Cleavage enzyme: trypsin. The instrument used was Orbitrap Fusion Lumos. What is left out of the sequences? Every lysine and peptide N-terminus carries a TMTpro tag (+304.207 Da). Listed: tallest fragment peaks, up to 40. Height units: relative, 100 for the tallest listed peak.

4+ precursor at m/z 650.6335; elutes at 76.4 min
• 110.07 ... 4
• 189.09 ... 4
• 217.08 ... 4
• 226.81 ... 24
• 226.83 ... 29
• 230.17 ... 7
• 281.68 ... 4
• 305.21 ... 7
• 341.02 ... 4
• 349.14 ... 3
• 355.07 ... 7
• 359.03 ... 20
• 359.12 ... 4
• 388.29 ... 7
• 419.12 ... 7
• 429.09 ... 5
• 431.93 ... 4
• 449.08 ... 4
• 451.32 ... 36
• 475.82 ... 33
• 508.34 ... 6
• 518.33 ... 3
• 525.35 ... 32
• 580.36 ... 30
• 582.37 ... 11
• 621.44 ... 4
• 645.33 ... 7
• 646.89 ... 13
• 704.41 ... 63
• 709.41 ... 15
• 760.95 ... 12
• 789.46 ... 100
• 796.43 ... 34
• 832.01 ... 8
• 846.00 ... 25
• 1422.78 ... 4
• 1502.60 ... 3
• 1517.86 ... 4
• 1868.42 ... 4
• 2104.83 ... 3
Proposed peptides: {"AAAKVNEDLGLLSEEK": "near certain"}
Explained intensity: 72%
Cleavages seen: 13 of 15
Residues the ladder does not order: A1-A3
Peak assignments: 189.09 SE-CO internal, 217.08 SE internal, 281.68 y2-H2O(2+), 305.21 cleaved tag, 359.12 NED internal, 451.32 y1, 475.82 b4(2+), 518.33 b3, 525.35 b5(2+), 580.36 y2, 582.37 b6(2+), 646.89 b7(2+), 704.41 b8(2+), 709.41 y3, 760.95 b9(2+), 789.46 b10(2+), 796.43 y4, 846.00 b11(2+)